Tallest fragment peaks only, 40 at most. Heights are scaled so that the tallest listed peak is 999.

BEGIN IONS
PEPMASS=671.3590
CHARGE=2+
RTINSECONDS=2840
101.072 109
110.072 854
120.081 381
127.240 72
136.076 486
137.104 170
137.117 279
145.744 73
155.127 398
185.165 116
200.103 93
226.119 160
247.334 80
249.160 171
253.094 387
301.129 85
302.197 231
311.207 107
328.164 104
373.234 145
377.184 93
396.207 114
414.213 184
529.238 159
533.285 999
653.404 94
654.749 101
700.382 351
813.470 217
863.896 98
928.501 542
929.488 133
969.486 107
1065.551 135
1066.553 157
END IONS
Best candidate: LYHDIAQQAFK[Label:13C(6)15N(2)] (99%)
Modifications: a heavy SILAC label on K11
Calculated mass: 1340.6968 Da
Precursor mass error: +4.9 ppm
Explained intensity: 84%
Cleavages seen: 7 of 10
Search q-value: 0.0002
Species: Homo sapiens
Observed mass: 1340.703 Da
Labelled peaks:
mz,ion
155.13,y1
302.20,y2
373.23,y3
700.38,y6
813.47,y7
928.50,y8
1065.55,y9
533.29,y9++
414.21,b3
529.24,b4
969.49,b8
137.12,y1-H2O
396.21,b3-H2O
249.16,a2
200.10,int AQ
253.09,int HD
301.13,int YH
328.16,int AQQ
101.07,immonium Q
110.07,immonium H
120.08,immonium F
136.08,immonium Y
1066.55,y9 isotope

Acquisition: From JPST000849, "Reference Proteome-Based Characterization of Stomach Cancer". The sample was sourced from Homo sapiens. Recorded for this sample: strain: SNU-16; material: cells; health: stomach cancer; fraction: fraction 6. Proteolysis: trypsin. Instrument: Q Exactive; fragmentation: HCD.